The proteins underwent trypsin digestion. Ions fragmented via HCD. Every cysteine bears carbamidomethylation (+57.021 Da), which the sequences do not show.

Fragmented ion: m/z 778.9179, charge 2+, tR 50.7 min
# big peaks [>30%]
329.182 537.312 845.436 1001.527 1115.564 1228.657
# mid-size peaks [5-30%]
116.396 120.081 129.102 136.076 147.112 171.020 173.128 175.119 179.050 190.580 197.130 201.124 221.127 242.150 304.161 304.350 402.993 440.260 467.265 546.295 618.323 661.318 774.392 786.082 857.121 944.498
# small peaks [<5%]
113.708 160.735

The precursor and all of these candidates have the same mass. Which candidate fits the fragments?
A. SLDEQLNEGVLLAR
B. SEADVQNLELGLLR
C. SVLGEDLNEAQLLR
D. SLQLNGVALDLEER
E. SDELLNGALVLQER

The answer is SLQLNGVALDLEER, option D. Matched b and y ion counts: 2 for A, 1 for B, 1 for C, 12 for D and 2 for E.

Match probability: 99%
Assignments: y1 (175.119), y2 (304.161), y4 (546.295), y5 (661.318), y6 (774.392), y7 (845.436), y8 (944.498), y9 (1001.527), y10 (1115.564), y11 (1228.657), b2 (201.124), b3 (329.182), a2 (173.128), internal-LQ (242.150)